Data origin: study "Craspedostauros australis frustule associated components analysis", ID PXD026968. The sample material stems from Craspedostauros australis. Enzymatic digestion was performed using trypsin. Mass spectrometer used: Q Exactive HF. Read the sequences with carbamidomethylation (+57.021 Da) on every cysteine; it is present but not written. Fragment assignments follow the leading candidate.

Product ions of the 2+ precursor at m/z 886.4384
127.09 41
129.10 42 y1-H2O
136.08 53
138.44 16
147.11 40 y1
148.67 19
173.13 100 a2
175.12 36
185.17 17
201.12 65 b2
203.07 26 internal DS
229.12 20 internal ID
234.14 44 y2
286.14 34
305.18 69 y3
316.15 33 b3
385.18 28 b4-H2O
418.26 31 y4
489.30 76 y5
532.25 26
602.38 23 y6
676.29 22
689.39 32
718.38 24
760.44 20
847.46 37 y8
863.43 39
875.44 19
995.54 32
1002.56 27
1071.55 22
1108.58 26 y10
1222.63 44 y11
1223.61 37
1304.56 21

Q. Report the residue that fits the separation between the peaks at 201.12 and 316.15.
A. The gap comes to 115.03. The residue that fits is aspartate (D), residue mass 115.03.

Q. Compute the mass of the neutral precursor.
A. 1770.862 Da, i.e. (m/z − 1.00728) × 2.

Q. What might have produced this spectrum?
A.
- SIDSFNNFNMIALASK 0.99

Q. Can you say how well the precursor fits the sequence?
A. Calc. m/z 886.4378, error +0.7 ppm.

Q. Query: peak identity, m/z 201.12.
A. Peak m/z 201.12 -> b2: the first 2 residues (SI), charge 1+.

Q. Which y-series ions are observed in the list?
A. y1, y2, y3, y4, y5, y6, y8, y10 and y11.